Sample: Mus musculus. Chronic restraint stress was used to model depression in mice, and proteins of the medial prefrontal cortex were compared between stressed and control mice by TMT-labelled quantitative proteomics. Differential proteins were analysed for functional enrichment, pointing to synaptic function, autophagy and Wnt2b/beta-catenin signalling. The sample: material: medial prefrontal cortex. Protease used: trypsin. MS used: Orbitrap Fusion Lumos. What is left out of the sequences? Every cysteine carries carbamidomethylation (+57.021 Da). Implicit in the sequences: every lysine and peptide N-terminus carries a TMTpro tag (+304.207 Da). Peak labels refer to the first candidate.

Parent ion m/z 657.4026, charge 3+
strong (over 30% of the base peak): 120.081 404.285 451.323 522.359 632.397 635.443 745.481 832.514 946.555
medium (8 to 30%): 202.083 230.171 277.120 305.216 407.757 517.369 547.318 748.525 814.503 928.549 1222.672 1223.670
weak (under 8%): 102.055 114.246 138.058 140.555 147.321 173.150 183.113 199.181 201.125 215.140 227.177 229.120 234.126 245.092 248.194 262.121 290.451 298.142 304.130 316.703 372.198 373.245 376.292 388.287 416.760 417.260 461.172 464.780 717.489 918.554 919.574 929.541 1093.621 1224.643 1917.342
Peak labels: {"102.055": "imm. E", "120.081": "imm. F", "183.113": "LS-H2O internal", "199.181": "IL-CO internal", "201.125": "LS internal", "202.083": "SN internal", "227.177": "IL internal", "229.120": "LD internal", "234.126": "NF-CO internal", "262.121": "NF internal", "277.120": "FE internal", "305.216": "tag ion", "376.292": "a1", "404.285": "b1", "451.323": "y1", "517.369": "b2", "522.359": "y2", "632.397": "b3", "635.443": "y3", "717.489": "a4", "745.481": "b4", "748.525": "y4", "814.503": "b5-H2O", "832.514": "b5", "928.549": "b6-H2O", "946.555": "b6", "1093.621": "b7", "1222.672": "b8", "1223.670": "b8 M+1"}
Matches:
#1 VLDLSNFEILAK | 0.99
Molecular formula: C79[13C]14H154N16[15N]4O25 | Monoisotopic mass: 1969.1745 Da | Mass error: +5.8 ppm | Explained intensity: 84% | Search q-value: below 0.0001 | Protein: Dual E2 ubiquitin-conjugating enzyme/E3 ubiquitin-protein ligase BIRC6 (Birc6, O88738) | Location: 918-929 | Order taken from the database: none